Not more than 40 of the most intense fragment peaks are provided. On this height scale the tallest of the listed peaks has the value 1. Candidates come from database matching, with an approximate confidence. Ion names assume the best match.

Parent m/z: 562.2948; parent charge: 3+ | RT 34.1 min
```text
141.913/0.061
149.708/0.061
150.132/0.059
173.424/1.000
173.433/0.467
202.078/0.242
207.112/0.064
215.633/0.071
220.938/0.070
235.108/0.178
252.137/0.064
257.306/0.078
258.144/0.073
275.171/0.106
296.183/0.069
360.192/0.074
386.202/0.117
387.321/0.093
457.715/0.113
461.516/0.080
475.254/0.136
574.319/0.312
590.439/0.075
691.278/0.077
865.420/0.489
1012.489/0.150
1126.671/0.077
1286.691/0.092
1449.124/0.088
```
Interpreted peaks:
b7: 865.420
y5: 574.319
b8: 1012.489
y4: 475.254
y3-H2O: 386.202
y2: 275.171
y2-NH3: 258.144
Likeliest peptide: YYRVPADFVVAEQK (0.90)
PTMs: none
Chemical formula: C79H117N19O22
Neutral mass: 1683.863 Da
Residues whose order the peaks leave open: Y1-D7, A11-E12, Q13-K14

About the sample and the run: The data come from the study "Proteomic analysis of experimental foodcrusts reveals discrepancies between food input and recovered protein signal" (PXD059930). Protease used: trypsin. Acquired on Orbitrap Fusion with HCD.